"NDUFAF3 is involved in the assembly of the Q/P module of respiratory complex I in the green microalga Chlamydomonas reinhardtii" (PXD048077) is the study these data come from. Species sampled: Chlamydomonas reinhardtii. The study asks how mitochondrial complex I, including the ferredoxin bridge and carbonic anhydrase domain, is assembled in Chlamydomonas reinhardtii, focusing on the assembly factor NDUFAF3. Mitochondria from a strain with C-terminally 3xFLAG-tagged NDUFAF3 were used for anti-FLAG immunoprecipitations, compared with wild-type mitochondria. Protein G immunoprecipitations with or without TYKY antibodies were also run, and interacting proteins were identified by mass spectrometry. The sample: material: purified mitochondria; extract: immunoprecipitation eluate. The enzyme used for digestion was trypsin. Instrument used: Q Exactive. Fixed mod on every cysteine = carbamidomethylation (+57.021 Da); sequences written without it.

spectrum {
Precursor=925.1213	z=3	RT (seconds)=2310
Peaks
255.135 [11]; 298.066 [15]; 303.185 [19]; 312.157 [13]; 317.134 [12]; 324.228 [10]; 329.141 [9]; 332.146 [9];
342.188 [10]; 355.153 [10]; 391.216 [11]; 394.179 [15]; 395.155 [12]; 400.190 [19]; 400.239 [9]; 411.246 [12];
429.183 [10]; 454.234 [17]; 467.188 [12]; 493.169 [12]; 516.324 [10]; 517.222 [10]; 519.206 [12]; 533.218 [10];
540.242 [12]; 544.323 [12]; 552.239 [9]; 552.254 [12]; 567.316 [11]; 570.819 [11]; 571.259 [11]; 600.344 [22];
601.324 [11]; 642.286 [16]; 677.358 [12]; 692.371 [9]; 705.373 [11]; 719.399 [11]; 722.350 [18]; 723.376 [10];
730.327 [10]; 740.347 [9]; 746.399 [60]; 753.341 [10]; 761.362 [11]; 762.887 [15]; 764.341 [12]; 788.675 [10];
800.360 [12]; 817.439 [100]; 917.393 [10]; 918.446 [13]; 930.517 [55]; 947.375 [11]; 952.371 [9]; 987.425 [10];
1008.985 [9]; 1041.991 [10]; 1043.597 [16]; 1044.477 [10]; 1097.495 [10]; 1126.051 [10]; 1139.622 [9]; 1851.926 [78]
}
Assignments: {"746.399": "y6", "817.439": "y7", "930.517": "y8", "1043.597": "y9", "692.371": "y13^2+", "329.141": "b4", "400.190": "b5", "987.425": "b11", "1044.477": "b12", "540.242": "b7-18", "740.347": "b9-18", "1097.495": "b13-18", "324.228": "int(PII)"}
ID: GAEAASATVNDGASTSGEGPIIAACVLQR
How sure: high
Modifications: only the fixed ones
Formula: C113H189N35O44S
Monoisotopic mass: 2772.3348 Da
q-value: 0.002
Protein match: Uncharacterized protein (CHLRE_03g193550v5, A8IWI1)
Position in protein: 32-60
Precursor neutral mass: 2772.342 Da
Specificity: one end was not made by the enzyme